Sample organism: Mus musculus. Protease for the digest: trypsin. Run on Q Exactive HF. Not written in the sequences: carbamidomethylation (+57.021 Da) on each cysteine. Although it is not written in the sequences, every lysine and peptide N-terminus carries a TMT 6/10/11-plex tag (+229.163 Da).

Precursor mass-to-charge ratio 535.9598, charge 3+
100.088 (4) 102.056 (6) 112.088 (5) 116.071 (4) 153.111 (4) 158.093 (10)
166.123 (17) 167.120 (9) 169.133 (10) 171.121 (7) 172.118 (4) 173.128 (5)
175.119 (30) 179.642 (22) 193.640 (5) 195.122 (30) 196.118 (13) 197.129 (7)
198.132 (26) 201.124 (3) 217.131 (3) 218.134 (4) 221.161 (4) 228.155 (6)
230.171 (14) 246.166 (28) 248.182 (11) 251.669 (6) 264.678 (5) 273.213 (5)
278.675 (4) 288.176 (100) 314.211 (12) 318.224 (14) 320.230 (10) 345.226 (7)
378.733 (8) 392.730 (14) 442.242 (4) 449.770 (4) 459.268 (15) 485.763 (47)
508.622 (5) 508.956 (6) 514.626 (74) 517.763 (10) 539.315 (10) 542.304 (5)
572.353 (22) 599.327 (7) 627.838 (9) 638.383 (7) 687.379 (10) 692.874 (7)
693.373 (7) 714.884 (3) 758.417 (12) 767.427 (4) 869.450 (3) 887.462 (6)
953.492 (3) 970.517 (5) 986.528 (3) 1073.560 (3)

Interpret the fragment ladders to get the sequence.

For the precursor at m/z 535.9598 in charge state 3+, the neutral mass is 1604.858 Da.

y series, C-terminal residue first, counted from water plus a proton (19.018):
y1 175.119: +156.101 = R
y3 345.226: +170.107 = a gap (could be A + V, or G + L/I, in either order)
y4 459.268: +114.042 = N
y5 572.353: +113.085 = L/I
y6 687.379: +115.026 = D
y7 758.417: +71.038 = A
y8 887.462: +129.045 = E
y9 986.528: +99.066 = V
y10 1073.560: +87.032 = S
MH+ exceeds the last y ion by 532.30, corresponding to a gap (could be M(+15.99) + R, after taking off the terminal +229.16, in either order)

So far the sequence reads [532.30 Da]SVEADLN[170.107 Da]R, with masses in place of the unread parts. Each L may be isoleucine.

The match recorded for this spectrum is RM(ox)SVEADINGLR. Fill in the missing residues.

(tmt)-RM(ox) weighs 532.299, for the gap of 532.30.
GL weighs 170.106, for the gap of 170.107.
Total: 1604.851 Da calculated, 1604.858 Da from the precursor.

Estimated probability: 99%
Identified fragments:
| m/z | ion |
|---|---|
| 102.056 | Imm-E |
| 112.088 | Imm-R-NH3 |
| 158.093 | y1-NH3 |
| 175.119 | y1 |
| 193.640 | b1^2 |
| 230.171 | whole tag |
| 345.226 | y3 |
| 442.242 | y4-NH3 |
| 459.268 | y4 |
| 514.626 | precursor-CH4SO^3 |
| 517.763 | b7^2 |
| 572.353 | y5 |
| 687.379 | y6 |
| 758.417 | y7 |
| 869.450 | y8-H2O |
| 887.462 | y8 |
| 970.517 | b7-CH4SO |
| 986.528 | y9 |
| 1073.560 | y10 |